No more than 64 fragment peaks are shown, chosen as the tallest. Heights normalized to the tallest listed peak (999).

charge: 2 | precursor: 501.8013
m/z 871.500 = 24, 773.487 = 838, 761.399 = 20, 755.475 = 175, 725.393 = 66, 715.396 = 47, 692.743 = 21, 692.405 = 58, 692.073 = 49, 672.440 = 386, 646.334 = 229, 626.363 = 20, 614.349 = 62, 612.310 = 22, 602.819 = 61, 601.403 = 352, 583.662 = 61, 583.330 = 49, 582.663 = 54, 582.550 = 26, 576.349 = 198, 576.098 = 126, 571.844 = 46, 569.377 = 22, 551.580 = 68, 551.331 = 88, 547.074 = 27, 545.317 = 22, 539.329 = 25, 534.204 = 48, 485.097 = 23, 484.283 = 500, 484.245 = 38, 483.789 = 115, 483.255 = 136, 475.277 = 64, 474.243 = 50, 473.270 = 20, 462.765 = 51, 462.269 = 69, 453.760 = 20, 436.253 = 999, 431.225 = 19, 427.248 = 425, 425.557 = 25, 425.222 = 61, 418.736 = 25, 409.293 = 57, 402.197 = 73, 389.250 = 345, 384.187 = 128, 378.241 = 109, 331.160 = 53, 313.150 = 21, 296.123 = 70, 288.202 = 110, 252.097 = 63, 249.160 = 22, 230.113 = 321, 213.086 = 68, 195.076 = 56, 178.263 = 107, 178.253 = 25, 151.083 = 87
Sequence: TQTAVITRI
Match probability: 99%
Close rivals: none
PTMs: none | Precursor error: +1.1 ppm | Backbone bonds with an ion: 6 of 8 | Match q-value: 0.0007 | Protein match: Protein FAM83D (FAM83D, Q9H4H8) | Protein positions: 420-428 | Protein's organism: Homo sapiens | Observed mass: 1001.588 Da | Order taken from the database: T1-Q2, V5-I6
Ion assignments: b2-NH3 (213.09), b2 (230.11), y2 (288.20), b3-H2O (313.15), b3 (331.16), y7-H2O 2+ (378.24), b4-H2O (384.19), y3 (389.25), b4 (402.20), b8-H2O 2+ (427.25), b8 2+ (436.25), b5-H2O (483.26), y5 (601.40), b6 (614.35), y6 (672.44), b7 (715.40), y7-H2O (755.48), y7 (773.49), b8 (871.50)

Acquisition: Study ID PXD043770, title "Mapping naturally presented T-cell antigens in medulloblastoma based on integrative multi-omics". Taxon: Homo sapiens. Sample conditions: material: brain tumor tissue; clinical group: medulloblastoma; extract: HLA class I immunoprecipitation (W6/32). Digestion: none; peptides measured without protease treatment. Recorded with CID fragmentation (instrument: Orbitrap Fusion Lumos).